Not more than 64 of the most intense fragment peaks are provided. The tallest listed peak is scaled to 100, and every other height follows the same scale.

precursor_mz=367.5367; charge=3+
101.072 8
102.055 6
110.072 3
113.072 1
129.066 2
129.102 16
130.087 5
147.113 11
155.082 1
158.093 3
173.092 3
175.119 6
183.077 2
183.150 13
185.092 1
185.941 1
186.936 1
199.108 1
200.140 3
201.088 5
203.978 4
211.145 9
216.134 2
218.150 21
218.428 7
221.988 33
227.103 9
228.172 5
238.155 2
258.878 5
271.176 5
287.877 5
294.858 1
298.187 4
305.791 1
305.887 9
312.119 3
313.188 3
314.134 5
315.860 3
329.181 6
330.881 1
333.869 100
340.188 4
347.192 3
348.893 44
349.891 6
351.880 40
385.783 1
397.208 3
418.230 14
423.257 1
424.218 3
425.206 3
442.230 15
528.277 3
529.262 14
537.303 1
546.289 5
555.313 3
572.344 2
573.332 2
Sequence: KSPELQAEAK
Posterior probability: 0.99
Alternative assignments: none found
Modifications: none
Chemical formula: C47H81N13O17
Theoretical neutral mass: 1099.5873 Da
Intensity explained: 31%
Backbone bonds with an ion: 8 of 9
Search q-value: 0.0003
Protein's organism: Homo sapiens
Peptide ends: one end was not made by the enzyme
Peak annotations:
y1 147.113
y2 218.150
y3 347.192
y4 418.230
y5 546.289
b2 216.134
b3 313.188
b4 442.230
b5 555.313
y1-18 129.102
y1-17 130.087
y2-18 200.140
y3-18 329.181
y5-18 528.277
y5-17 529.262
b2-17 199.108
b4-18 424.218
b4-17 425.206
b5-18 537.303
SPE internal 314.134
PEL internal 340.188
immonium Q 101.072
immonium E 102.055

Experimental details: Biological source: Homo sapiens. The sample: material: HDL from plasma; clinical group: hemodialysis, non-diabetic. Digestion enzyme: trypsin. Instrument | Q Exactive.